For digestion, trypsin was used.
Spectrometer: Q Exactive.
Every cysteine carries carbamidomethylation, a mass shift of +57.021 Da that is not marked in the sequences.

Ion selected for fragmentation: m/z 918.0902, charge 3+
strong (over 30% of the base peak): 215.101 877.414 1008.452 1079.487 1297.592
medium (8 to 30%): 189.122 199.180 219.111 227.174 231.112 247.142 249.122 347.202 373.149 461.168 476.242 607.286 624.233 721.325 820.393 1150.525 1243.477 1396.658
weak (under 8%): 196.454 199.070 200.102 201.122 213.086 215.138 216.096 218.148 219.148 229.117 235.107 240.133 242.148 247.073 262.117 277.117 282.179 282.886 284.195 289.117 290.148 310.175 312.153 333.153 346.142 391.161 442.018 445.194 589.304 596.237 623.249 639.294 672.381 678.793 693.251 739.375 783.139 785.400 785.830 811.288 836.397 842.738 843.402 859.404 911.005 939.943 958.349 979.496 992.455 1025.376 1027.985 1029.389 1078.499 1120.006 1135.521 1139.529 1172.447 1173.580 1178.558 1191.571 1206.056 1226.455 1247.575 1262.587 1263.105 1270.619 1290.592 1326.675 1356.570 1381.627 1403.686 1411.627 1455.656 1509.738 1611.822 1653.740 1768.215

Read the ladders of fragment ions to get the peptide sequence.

A neutral mass of 2751.249 Da follows from the precursor at m/z 918.0902 with charge 3+.

y series, reading in from the C-terminus, initial value water plus a proton (19.018):
y(n) 347.202: +328.184 = a gap, left open
y(n) 476.242: +129.040 = E
y(n) 607.286: +131.044 = M
y(n) 721.325: +114.039 = N
y(n) 820.393: +99.068 = V
y(n) 877.414: +57.021 = G
y(n) 1008.452: +131.038 = M
y(n) 1079.487: +71.035 = A
y(n) 1150.525: +71.038 = A
y(n) 1297.592: +147.067 = F
y(n) 1396.658: +99.066 = V
y(n) 1509.738: +113.080 = L/I
From: last y ion; to: whole peptide (MH+); difference: 1242.52 = a gap, left open

The b series goes from the N-terminus, and its starting value is a proton (1.007):
b2 215.101: +214.094 = a gap, perhaps D + V
b3 346.142: +131.041 = M
b4 461.168: +115.026 = D
b5 624.233: +163.065 = Y
b(n) 1025.376: +401.143 = a gap, left open
b(n) 1172.447: +147.071 = F
b(n) 1243.477: +71.030 = A
b(n) 1356.570: +113.093 = L/I

What the steps support is {214.094}MDY{401.143}FALVFAAMGVNME{328.184}; they leave the rest open. Read L as L or I.

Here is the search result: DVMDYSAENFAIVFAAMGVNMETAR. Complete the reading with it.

Gap 214.094 -> DV (214.095)
Gap 401.143 -> SAEN (401.155)
Gap 328.184 -> TAR (328.186)
Total: 2751.234 Da calculated, 2751.249 Da from the precursor.

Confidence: good, 90%
Annotated peaks: 877.414 = y8, 1008.452 = y9, 1079.487 = y10, 215.101 = b2, 1297.592 = y12, 1150.525 = y11, 820.393 = y7, 721.325 = y6, 1396.658 = y13, 1243.477 = b11, 347.202 = y3, 461.168 = b4, 373.149 = internal ENF-H2O, 247.142 = internal VF, 219.111 = internal FA, 607.286 = y5, 624.233 = b5, 476.242 = y4, 247.073 = internal MD, 284.195 = internal AIV, 596.237 = a5, 1356.570 = b12, 1172.447 = b10, 290.148 = internal FAA, 262.117 = internal NF, 333.153 = internal NFA, 346.142 = b3, 1025.376 = b9, 1509.738 = y14, 1226.455 = b11-NH3, 859.404 = y8-H2O, 693.251 = b6-H2O, 219.148 = internal VF-CO, 391.161 = internal ENF